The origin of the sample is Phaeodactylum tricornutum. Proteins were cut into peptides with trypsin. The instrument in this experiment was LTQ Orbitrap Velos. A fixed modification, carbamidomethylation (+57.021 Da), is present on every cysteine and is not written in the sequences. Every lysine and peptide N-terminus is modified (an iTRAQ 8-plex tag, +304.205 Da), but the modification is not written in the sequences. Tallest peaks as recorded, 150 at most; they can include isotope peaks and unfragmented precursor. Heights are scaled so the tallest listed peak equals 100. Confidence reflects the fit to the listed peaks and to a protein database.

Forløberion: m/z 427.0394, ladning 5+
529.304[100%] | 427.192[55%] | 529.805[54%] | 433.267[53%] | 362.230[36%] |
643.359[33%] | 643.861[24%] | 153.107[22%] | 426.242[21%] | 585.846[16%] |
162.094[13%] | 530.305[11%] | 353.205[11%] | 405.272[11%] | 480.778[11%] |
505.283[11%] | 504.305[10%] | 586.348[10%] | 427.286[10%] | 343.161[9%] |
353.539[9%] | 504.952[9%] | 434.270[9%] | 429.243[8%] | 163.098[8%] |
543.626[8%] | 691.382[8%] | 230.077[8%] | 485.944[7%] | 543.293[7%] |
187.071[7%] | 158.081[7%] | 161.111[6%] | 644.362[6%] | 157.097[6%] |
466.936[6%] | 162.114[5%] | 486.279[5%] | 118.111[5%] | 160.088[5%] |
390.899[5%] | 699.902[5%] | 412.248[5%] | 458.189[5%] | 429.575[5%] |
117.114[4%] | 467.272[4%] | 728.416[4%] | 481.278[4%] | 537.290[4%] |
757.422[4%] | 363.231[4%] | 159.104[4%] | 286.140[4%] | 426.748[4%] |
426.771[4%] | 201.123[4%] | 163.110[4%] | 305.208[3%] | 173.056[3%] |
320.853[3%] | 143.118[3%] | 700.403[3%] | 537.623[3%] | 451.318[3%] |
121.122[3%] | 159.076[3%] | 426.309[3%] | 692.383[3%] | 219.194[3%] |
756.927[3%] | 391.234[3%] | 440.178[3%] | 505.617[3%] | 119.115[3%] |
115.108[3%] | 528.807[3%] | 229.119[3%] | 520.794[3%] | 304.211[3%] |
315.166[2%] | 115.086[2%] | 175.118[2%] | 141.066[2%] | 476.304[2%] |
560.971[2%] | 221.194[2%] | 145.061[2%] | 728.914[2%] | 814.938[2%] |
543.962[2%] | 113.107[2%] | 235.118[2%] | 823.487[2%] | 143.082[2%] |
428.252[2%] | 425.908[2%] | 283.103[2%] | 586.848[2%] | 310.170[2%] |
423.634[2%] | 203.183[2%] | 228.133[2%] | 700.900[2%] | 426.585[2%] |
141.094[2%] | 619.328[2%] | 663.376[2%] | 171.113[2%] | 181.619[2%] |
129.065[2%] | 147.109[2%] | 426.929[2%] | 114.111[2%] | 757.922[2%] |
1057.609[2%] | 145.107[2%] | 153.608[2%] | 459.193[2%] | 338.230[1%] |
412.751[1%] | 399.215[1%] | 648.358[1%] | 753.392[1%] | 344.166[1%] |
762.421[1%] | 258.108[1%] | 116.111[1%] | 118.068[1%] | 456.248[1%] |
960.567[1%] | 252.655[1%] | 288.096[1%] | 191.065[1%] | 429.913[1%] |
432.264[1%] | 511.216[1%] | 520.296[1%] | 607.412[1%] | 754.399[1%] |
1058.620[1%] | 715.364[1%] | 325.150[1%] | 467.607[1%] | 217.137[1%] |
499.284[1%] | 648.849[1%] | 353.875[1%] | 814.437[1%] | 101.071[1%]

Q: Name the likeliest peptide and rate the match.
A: GAADGGLDIPHSEKR [99%]

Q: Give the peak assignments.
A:
529.304 → y6^2
529.805 → y6^2 13C
433.267 → b2
362.230 → b1
643.359 → y8^2
643.861 → y8^2 13C
585.846 → y7^2
530.305 → y6^2 13C2
353.205 → y6^3
405.272 → a2
480.778 → y5^2
505.283 → y11^3 13C
504.305 → b3
586.348 → y7^2 13C
343.161 → int(DGGL)
353.539 → y6^3 13C
504.952 → y11^3
434.270 → b2 13C
429.243 → y8^3
543.626 → y12^3 13C
691.382 → y9-NH3^2
230.077 → int(DGG)
485.944 → y10^3
543.293 → y12^3
187.071 → int(AD)
644.362 → y8^2 13C2
466.936 → y9^3
486.279 → y10^3 13C
118.111 → tag reporter
390.899 → y7^3
699.902 → y9^2
412.248 → y4^2
429.575 → y8^3 13C
117.114 → tag reporter
467.272 → y9^3 13C
728.416 → y10^2
481.278 → y5^2 13C
757.422 → y11^2 13C
363.231 → b1 13C
286.140 → int(GLD)
201.123 → int(LD-CO)
173.056 → int(DG)
320.853 → y5^3
143.118 → int(GL-CO)
700.403 → y9^2 13C
121.122 → tag reporter
159.076 → int(AD-CO)
756.927 → y11^2
391.234 → y7^3 13C
505.617 → y11^3 13C2
119.115 → tag reporter
115.108 → tag reporter
229.119 → int(LD)
520.794 → y6-NH3^2
304.211 → y2^2
115.086 → int(AA-CO)
175.118 → y1
476.304 → a3
145.061 → int(DG-CO)
728.914 → y10^2 13C
814.938 → y12^2 13C
543.962 → y12^3 13C2
113.107 → tag reporter
235.118 → int(PH)
823.487 → y4
143.082 → int(AA)
586.848 → y7^2 13C2
423.634 → parent-NH3^5
228.133 → int(GGL)
700.900 → y9^2 13C2
619.328 → b4
171.113 → int(GL)
114.111 → tag reporter
757.922 → y11^2 13C2
1057.609 → y6
412.751 → y4^2 13C
344.166 → int(DGGL) 13C
258.108 → int(AAD)
116.111 → tag reporter
429.913 → y8^3 13C2
520.296 → y6-H2O^2
607.412 → y2
1058.620 → y6 13C
715.364 → b6-H2O
467.607 → y9^3 13C2
353.875 → y6^3 13C2
814.437 → y12^2

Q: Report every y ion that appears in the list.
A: y1, y2, y4, y5, y6, y7, y8, y9, y10, y11 and y12.

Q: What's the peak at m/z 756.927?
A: m/z: 756.927 | Ion: y11^2 | Description: the last 11 residues (GGLDIPHSEKR), charge 2+